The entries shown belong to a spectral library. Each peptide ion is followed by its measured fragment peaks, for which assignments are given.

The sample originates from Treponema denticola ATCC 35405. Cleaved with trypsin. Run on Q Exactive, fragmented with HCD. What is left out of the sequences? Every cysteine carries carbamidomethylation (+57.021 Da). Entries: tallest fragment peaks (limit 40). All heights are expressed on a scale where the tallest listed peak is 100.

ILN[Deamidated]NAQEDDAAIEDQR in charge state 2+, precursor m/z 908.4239
<pre>
* 138.055 -> 4;
* 158.093 -> 4 <y1-NH3+>;
* 175.119 -> 12 <y1+>;
* 183.113 -> 5;
* 199.181 -> 29 <a2+>;
* 200.103 -> 4 <internal AQ>;
* 227.176 -> 13 <b2+>;
* 229.118 -> 4 <internal LN[Deamidated]>;
* 230.077 -> 15 <internal N[Deamidated]N>;
* 285.167 -> 4 <y2-H2O+>;
* 286.151 -> 9 <y2-NH3+>;
* 301.114 -> 15 <internal N[Deamidated]NA>;
* 303.178 -> 100 <y2+>;
* 342.203 -> 7 <b3+>;
* 343.163 -> 8 <internal LN[Deamidated]N>;
* 369.178 -> 5;
* 373.135 -> 4 <internal QED>;
* 397.170 -> 4;
* 411.223 -> 5;
* 412.146 -> 4;
* 414.199 -> 11 <internal LN[Deamidated]NA>;
* 418.205 -> 10 <y3+>;
* 482.261 -> 5;
* 527.283 -> 6 <b5+>;
* 542.177 -> 4;
* 547.247 -> 17 <y4+>;
* 558.225 -> 4;
* 660.332 -> 12 <y5+>;
* 731.369 -> 15 <y6+>;
* 802.406 -> 32 <y7+>;
* 917.433 -> 18 <y8+>;
* 1032.460 -> 19 <y9+>;
* 1143.492 -> 6 <y10-H2O+>;
* 1161.503 -> 22 <y10+>;
* 1271.554 -> 4 <y11-H2O+>;
* 1272.541 -> 12 <y11-NH3+>;
* 1289.563 -> 10 <y11+>;
* 1360.602 -> 8 <y12+>;
* 1474.640 -> 4 <y13+>;
* 1589.672 -> 6 <y14+>
</pre>
P(correct): 0.99